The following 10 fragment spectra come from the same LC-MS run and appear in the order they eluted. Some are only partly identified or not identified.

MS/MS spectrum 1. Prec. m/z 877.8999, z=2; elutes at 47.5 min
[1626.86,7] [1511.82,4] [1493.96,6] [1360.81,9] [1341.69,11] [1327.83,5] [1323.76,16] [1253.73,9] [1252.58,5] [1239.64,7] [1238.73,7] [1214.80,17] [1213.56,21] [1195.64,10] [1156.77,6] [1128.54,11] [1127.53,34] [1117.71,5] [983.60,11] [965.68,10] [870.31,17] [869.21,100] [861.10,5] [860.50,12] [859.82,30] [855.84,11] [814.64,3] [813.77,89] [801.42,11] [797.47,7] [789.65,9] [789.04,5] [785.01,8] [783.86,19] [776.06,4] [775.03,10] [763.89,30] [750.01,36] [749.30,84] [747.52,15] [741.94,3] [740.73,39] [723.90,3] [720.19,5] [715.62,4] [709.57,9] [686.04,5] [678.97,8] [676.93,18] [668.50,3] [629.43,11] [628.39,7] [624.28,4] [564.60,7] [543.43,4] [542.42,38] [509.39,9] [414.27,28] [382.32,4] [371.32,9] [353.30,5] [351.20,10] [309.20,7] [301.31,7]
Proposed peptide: EGAP[Oxidation]GAEGSP[Oxidation]GRDGAP[Oxidation]GPK (favoured)
Peaks accounted for:
* 301.31 = y3
* 353.30 = b4-H2O
* 371.32 = b4
* 414.27 = y4
* 542.42 = y6
* 543.43 = y6 iso1
* 564.60 = y12++
* 628.39 = b7
* 747.52 = b17-H2O++
* 749.30 = y16++
* 813.77 = y18++
* 869.21 = precursor-H2O++
* 983.60 = y10
* 1127.53 = y12
* 1128.54 = y12 iso1
* 1195.64 = b13-H2O
* 1213.56 = b13
* 1238.73 = y13-H2O
* 1252.58 = b14-H2O
* 1323.76 = b15-H2O
* 1327.83 = y14
* 1341.69 = b15
* 1511.82 = b17

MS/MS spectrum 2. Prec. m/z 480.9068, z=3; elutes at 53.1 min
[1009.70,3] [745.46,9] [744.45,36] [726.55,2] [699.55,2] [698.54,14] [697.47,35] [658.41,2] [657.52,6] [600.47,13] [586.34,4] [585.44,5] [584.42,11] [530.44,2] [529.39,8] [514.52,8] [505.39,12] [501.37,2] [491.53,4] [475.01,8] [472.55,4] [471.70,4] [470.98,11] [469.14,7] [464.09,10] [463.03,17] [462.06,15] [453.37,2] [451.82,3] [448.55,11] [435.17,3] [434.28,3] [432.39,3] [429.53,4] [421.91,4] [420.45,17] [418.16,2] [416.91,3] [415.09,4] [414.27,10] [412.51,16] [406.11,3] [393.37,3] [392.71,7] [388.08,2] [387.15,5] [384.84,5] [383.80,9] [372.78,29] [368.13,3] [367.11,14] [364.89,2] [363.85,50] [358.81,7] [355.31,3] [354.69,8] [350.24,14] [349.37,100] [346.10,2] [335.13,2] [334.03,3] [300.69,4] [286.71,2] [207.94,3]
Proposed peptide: GERGEAGSP[Oxidation]GIP[Oxidation]GPK (outside chance)
Peaks accounted for:
* 300.69 = b6++
* 349.37 = y7++
* 363.85 = b8-H2O++
* 372.78 = b8++
* 383.80 = y8-H2O++
* 412.51 = y9-H2O++
* 414.27 = y4
* 415.09 = y4 iso1
* 420.45 = b9-H2O++
* 462.06 = y14+++
* 501.37 = a5
* 505.39 = b11-H2O++
* 514.52 = b11++
* 529.39 = b5
* 530.44 = b5 iso1
* 584.42 = y6
* 585.44 = y6 iso1
* 600.47 = b6
* 657.52 = b7
* 658.41 = b7 iso1
* 697.47 = y7
* 698.54 = y7 iso1
* 744.45 = b8
* 745.46 = b8 iso1

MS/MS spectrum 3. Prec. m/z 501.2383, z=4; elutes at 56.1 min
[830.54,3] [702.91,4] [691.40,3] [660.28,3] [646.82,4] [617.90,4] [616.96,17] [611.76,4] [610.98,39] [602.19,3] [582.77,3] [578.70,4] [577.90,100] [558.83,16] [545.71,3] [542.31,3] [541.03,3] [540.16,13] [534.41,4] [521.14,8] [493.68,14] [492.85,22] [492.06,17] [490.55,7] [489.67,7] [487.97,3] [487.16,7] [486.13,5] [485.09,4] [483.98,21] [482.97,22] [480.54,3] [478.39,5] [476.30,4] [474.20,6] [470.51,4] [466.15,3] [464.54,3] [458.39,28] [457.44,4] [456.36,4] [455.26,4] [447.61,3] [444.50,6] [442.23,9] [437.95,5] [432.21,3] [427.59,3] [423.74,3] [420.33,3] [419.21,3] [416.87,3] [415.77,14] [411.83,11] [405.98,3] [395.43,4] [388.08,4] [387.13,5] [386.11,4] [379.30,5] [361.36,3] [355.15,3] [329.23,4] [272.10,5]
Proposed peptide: GDVGIRGDP[Oxidation]GDTGRDSQQR (favoured)
Peaks accounted for:
* 272.10 = b3
* 329.23 = b4
* 411.83 = y11+++
* 442.23 = b5 or b9++
* 558.83 = y15+++
* 577.90 = y16+++
* 610.98 = y17+++
* 616.96 = y11++

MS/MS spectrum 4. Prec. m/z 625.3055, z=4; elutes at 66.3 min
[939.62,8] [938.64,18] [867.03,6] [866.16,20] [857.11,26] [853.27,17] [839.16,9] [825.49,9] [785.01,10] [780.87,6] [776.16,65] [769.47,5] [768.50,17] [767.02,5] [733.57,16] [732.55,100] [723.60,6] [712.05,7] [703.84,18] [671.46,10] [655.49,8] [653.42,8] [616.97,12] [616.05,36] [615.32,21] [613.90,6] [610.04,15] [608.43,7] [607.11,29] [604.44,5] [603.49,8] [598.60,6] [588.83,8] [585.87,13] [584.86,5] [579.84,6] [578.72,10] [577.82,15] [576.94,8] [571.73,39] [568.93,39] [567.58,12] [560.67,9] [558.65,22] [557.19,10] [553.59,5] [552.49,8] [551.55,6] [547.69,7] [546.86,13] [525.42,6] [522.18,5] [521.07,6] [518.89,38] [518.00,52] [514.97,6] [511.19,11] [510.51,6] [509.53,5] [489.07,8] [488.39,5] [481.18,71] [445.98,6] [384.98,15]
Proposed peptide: unknown

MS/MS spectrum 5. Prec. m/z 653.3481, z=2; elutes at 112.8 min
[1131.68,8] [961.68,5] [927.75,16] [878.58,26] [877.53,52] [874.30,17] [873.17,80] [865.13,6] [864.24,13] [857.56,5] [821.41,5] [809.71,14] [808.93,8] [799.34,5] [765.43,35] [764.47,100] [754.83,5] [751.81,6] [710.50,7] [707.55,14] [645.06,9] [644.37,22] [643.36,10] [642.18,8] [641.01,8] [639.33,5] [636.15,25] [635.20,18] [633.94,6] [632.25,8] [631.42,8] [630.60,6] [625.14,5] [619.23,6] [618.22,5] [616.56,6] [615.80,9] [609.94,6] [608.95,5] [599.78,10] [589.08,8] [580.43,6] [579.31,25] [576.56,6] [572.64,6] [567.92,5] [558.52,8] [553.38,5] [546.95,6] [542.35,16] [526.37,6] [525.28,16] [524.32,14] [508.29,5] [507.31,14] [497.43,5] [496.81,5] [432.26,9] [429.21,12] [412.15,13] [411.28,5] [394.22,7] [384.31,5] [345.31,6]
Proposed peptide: GSGNLLGQFSAVR (secure)
Peaks accounted for:
* 345.31 = y3
* 411.28 = b5-H2O
* 412.15 = b5-NH3
* 429.21 = b5
* 432.26 = y4
* 524.32 = b6-H2O
* 525.28 = b6-NH3
* 526.37 = b6-NH3 iso1
* 542.35 = b6
* 579.31 = y5
* 580.43 = y5 iso1
* 644.37 = precursor-H2O++
* 707.55 = y6
* 764.47 = y7
* 765.43 = y7 iso1
* 877.53 = y8
* 878.58 = y8 iso1
* 1131.68 = b12

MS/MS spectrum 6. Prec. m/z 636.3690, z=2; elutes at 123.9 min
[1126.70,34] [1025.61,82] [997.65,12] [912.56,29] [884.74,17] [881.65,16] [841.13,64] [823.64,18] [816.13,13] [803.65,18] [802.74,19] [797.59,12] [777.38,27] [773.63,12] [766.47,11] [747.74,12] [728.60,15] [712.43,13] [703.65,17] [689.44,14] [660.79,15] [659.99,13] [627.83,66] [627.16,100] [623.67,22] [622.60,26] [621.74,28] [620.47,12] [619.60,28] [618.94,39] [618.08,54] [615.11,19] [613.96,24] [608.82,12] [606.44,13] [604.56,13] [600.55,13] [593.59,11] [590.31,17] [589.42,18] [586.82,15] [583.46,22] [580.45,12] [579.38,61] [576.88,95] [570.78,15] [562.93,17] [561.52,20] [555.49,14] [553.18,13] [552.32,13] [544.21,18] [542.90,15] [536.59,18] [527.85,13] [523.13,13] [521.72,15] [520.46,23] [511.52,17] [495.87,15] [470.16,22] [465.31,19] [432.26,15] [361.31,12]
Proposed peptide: no reliable match

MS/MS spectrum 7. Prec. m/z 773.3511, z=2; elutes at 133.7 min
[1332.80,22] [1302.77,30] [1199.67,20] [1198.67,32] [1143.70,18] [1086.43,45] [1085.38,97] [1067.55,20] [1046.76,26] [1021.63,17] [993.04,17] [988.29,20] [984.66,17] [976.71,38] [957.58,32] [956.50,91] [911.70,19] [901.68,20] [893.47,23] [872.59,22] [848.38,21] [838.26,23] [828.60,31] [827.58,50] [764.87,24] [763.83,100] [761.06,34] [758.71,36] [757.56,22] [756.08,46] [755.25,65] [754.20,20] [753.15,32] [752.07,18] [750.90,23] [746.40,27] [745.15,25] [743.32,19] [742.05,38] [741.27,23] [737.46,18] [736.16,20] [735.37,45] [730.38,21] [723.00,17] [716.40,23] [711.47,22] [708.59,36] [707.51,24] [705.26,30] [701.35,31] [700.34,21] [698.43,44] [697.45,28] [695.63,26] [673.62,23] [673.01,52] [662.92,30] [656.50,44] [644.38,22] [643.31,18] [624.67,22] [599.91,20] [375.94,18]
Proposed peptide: FSILEEEC[Carbamidomethyl]M[Oxidation]FPK (probable)
Peaks accounted for:
* 599.91 = y9++
* 656.50 = y10++
* 698.43 = y5
* 827.58 = y6
* 828.60 = y6 iso1
* 848.38 = b7
* 956.50 = y7
* 957.58 = y7 iso1
* 1067.55 = y8-H2O
* 1085.38 = y8
* 1086.43 = y8 iso1
* 1198.67 = y9
* 1199.67 = y9 iso1
* 1302.77 = b10

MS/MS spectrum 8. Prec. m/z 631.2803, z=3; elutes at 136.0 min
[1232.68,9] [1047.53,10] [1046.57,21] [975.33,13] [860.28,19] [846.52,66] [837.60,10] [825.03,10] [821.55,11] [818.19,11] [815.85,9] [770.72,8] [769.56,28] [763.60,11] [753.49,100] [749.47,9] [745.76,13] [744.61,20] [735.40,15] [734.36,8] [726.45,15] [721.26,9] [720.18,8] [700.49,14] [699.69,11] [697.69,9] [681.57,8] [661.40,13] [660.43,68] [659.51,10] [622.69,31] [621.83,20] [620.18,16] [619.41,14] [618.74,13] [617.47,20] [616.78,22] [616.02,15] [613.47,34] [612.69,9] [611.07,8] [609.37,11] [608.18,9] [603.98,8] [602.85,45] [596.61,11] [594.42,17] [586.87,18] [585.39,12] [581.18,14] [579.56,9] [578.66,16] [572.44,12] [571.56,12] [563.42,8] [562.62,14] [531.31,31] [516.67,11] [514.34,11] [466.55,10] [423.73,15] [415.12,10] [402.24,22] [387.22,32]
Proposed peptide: SLGEPSEC[Carbamidomethyl]WWEEINR (secure)
Peaks accounted for:
* 387.22 = b4
* 402.24 = y3
* 516.67 = y7++
* 531.31 = y4
* 616.78 = b10++
* 660.43 = y5
* 681.57 = b11++
* 700.49 = b7
* 753.49 = y11++
* 818.19 = y12++
* 846.52 = y6 or y13++
* 860.28 = b8
* 1046.57 = b9
* 1047.53 = b9 iso1
* 1232.68 = b10

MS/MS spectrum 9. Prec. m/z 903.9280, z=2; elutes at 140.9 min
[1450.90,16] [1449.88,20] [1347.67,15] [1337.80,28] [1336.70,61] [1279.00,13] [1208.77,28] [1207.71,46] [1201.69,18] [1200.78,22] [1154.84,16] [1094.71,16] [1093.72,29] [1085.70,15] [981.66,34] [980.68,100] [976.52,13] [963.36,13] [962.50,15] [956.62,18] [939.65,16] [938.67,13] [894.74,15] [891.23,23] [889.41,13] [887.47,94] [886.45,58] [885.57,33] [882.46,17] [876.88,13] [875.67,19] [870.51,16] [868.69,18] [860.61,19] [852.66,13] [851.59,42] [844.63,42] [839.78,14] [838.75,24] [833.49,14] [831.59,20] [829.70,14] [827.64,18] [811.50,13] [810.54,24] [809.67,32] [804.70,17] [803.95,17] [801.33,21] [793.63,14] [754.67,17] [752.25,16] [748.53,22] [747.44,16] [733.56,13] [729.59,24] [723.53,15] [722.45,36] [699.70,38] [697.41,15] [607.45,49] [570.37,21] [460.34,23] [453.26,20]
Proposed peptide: AGTQIENIEEDFRDGL (secure)
Peaks accounted for:
* 460.34 = y4
* 607.45 = y5
* 697.41 = b7-NH3
* 722.45 = y6
* 723.53 = y6 iso1
* 827.64 = b8
* 833.49 = y7-H2O
* 851.59 = y7
* 852.66 = y7 iso1
* 868.69 = y15++
* 938.67 = b9-H2O
* 939.65 = b9-NH3
* 956.62 = b9
* 980.68 = y8
* 981.66 = y8 iso1
* 1085.70 = b10
* 1093.72 = y9
* 1094.71 = y9 iso1
* 1200.78 = b11
* 1201.69 = b11 iso1
* 1207.71 = y10
* 1208.77 = y10 iso1
* 1336.70 = y11
* 1337.80 = y11 iso1
* 1347.67 = b12
* 1449.88 = y12
* 1450.90 = y12 iso1

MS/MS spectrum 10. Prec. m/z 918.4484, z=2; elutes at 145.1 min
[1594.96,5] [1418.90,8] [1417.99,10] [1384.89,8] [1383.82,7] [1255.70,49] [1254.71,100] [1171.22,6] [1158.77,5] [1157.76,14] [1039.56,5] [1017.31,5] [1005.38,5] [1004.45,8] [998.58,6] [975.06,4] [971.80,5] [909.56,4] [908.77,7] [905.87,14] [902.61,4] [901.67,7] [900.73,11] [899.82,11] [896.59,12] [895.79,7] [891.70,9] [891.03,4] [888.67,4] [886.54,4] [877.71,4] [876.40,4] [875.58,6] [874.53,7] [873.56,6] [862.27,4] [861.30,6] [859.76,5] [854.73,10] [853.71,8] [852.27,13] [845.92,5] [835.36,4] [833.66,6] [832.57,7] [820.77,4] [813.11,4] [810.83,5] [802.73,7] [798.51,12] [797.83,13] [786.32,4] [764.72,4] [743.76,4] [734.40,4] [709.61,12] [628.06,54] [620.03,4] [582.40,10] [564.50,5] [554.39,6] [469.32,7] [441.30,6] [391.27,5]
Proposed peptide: ITGFYPPDIDVEWQR (uncertain)
Peaks accounted for:
* 391.27 = a4
* 554.39 = a5
* 564.50 = b5-H2O
* 582.40 = b5
* 628.06 = y10++
* 709.61 = y11++
* 832.57 = y6
* 873.56 = b8-H2O
* 891.70 = b8
* 1004.45 = b9
* 1005.38 = b9 iso1
* 1157.76 = y9
* 1158.77 = y9 iso1
* 1254.71 = y10
* 1255.70 = y10 iso1
* 1417.99 = y11
* 1418.90 = y11 iso1

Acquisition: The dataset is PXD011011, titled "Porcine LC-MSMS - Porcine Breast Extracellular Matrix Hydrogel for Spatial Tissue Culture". Derived from Sus scrofa domesticus. Proteomic characterisation of the extracellular matrix extracted from decellularised porcine breast fatty tissue, used to make hydrogels and porous scaffolds for spatial culture of human breast cells. Decellularisation with detergents (conventional method versus a modified method) was followed by protein extraction with a urea/thiourea gradient and LC-MS/MS identification. Breast fatty tissue homogenised, defatted, decellularised with Triton X-100 or CHAPSO plus lipase, lyophilised; ECM proteins extracted with NaCl and urea/thiourea gradient, pooled, dialysed; LC-MS/MS on LTQ Orbitrap Elite. Sample details: material: decellularized breast fatty tissue extracellular matrix. Cleavage enzyme: trypsin. Acquisition instrument: LTQ Orbitrap Elite. Fragment m/z values are accurate only to about 0.5.